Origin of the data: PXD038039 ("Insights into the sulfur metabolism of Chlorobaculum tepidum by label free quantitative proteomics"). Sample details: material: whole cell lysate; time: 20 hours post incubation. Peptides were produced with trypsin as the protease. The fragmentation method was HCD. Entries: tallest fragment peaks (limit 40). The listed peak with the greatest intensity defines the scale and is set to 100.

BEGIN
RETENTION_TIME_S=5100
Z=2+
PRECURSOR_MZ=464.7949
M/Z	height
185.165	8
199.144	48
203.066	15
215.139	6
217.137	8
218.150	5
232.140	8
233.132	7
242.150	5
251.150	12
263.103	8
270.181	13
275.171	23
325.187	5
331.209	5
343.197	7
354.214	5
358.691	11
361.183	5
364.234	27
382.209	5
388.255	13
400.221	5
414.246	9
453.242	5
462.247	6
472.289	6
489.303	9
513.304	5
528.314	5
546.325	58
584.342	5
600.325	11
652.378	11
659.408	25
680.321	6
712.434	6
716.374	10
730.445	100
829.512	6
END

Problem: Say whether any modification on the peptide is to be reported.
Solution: Modifications to report: none.

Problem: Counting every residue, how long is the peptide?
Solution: Residues: 10.

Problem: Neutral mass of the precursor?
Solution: Neutral mass: 927.575 Da; formula: (m/z − 1.00728) × 2.

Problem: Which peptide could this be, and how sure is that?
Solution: VVAIGTLGAK (99%)

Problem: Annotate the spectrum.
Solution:
mz,ion
199.144,b2
215.139,internal TL
218.150,y2
242.150,internal AIG
270.181,b3
275.171,y3
343.197,internal AIGT
388.255,y4
489.303,y5
528.314,y6-18
546.325,y6
659.408,y7
712.434,y8-18
730.445,y8
829.512,y9

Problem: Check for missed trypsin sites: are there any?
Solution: There are none.

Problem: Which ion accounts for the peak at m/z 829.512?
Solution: m/z 829.512 represents y9, namely the last 9 residues (VAIGTLGAK), charge 1+.

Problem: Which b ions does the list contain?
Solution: b2 and b3.

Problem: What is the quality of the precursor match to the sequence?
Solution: From the calculated m/z, 464.7949, an error of -0.1 ppm follows.